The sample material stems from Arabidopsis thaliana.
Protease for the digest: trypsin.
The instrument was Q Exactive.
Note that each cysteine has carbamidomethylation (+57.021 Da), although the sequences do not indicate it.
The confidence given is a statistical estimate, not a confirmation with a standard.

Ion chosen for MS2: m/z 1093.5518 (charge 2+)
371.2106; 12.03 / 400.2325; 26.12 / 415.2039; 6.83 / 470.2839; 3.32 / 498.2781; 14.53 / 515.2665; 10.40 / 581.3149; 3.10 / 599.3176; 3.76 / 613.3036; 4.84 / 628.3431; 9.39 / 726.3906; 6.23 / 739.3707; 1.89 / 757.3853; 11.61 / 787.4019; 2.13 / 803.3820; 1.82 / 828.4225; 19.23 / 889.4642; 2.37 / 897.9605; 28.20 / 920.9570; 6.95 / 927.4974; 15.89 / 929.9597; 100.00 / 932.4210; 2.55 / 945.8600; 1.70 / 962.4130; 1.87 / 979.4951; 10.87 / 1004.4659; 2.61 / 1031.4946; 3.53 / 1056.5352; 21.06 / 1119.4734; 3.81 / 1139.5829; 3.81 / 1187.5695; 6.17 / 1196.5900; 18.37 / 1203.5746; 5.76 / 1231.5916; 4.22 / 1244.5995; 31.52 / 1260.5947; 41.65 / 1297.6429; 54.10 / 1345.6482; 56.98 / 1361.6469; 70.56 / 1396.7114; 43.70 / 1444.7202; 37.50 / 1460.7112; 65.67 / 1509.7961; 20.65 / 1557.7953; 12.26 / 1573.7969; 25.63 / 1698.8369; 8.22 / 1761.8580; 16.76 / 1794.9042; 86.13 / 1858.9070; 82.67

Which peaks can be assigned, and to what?
400.23 is y4, 628.34 is y6 +ID, 757.39 is y7 +E, 828.42 is y8 +A, 927.50 is y9 +V, 1056.54 is y10 +E, 1203.57 is y11 +M(+15.99), 1260.59 is y12 +G, 1361.65 is y13 +T, 1460.71 is y14 +V, 1573.80 is y15 +I, 787.40 is y15²⁺, 1761.86 is y17 +GM, 1858.91 is y18 +P, 929.96 is y18²⁺, 979.50 is y19²⁺ +V, 613.30 is b6, 726.39 is b7 +I, 739.37 is y7-H2O, 1196.59 is y12-CH4SO, 1297.64 is y13-CH4SO, 1396.71 is y14-CH4SO, 1509.80 is y15-CH4SO, 1794.90 is y18-CH4SO, 897.96 is y18-CH4SO²⁺, 920.96 is y18-H2O²⁺, 498.28 is int PGMIV

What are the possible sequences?
* EVVPGMIVTGM(+15.99)EVAEIDGAPR: near certain

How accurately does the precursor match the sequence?
Calculated m/z 1093.5452 implies an error of +6.0 ppm.

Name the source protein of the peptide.
Thiamine thiazole synthase, chloroplastic (THI1, Q38814), residues 275 to 295.

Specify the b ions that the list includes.
b6 and b7.

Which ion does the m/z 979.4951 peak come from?
The signal at m/z 979.4951 corresponds to y19²⁺, namely the last 19 residues (VPGMIVTGMEVAEIDGAPR), charge 2+.